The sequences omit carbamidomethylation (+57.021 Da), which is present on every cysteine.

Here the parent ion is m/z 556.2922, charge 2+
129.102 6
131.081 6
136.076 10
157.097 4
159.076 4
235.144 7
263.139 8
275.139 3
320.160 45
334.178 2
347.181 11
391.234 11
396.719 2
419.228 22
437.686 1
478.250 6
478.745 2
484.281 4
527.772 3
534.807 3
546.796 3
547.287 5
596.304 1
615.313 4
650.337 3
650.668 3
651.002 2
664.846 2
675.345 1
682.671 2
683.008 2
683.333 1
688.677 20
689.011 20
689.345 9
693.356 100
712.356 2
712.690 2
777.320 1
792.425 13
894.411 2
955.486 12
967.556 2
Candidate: GVYVPYTQGK
How sure: near certain, 99%
Lower-ranked matches: nothing close
Calculated monoisotopic mass: 1110.5710 Da
Precursor mass error: -1.0 ppm
Intensity explained: 71%
Cleavages seen: 4 of 9
Stretches of unproven order: G1-V2, Y6-K10
Matched peaks:
mz,ion
129.102,a2
136.076,imm Y
157.097,b2
235.144,int. VY-CO
263.139,int. VY
320.160,b3
347.181,y6++
391.234,a4
396.719,y7++
419.228,b4
478.250,y8++
547.287,precursor-H2O++
596.304,y5
675.345,y6-H2O
693.356,y6
792.425,y7
955.486,y8

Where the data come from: Recorded for this sample: run type: standard. Fragmentation: HCD. No biological sample was used; the peptides were synthesised.